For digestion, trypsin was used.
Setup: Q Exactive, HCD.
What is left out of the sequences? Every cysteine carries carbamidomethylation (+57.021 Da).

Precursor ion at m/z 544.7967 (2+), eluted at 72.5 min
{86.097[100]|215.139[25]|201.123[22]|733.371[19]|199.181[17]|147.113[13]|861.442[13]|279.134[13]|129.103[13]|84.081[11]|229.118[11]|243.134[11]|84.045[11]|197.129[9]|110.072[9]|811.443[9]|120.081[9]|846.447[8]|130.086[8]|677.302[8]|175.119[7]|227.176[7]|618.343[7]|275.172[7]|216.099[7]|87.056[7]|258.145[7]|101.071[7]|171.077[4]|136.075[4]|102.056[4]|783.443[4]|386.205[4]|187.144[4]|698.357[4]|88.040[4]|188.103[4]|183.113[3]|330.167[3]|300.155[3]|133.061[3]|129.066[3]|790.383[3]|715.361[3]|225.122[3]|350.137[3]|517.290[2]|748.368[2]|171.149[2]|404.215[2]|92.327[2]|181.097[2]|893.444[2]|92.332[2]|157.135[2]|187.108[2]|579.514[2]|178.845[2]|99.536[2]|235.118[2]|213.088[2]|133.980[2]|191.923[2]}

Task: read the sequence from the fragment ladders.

The neutral mass calculated from the precursor m/z 544.7967 and charge 2+ is 1087.579 Da.

Take water plus a proton (19.018) as the start and read the y series from the C-terminus:
y1 147.113: +128.095 = K
y2 275.172: +128.059 = Q
y3 404.215: +129.043 = E
y4 517.290: +113.075 = L/I
y5 618.343: +101.053 = T
y6 733.371: +115.028 = D
y7 846.447: +113.076 = L/I
Last y -> MH+ (whole peptide): 242.14 = perhaps E + L/I, or K + N (order unknown)

These singly charged ions give only part of the sequence: [242.14 Da]LDTLEQK. L = Leu or Ile.

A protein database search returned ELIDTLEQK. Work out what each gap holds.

242.14 = EL (calculated 242.127)
The peptide's calculated mass is 1087.576 Da.

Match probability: 99%
Peak assignments: immonium L/I 86.097 | a2 215.139 | internal-ID-CO 201.123 | y6 733.371 | internal-LI-CO 199.181 | y1 147.113 | y1-H2O 129.103 | immonium K-NH3 84.081 | internal-ID 229.118 | b2 243.134 | immonium E-H2O 84.045 | y7 846.447 | y1-NH3 130.086 | internal-LI 227.176 | y5 618.343 | y2 275.172 | y2-NH3 258.145 | immonium Q 101.071 | a1 102.056 | y3-H2O 386.205 | immonium D 88.040 | internal-IDT 330.167 | y6-H2O 715.361 | b2-H2O 225.122 | y4 517.290 | y3 404.215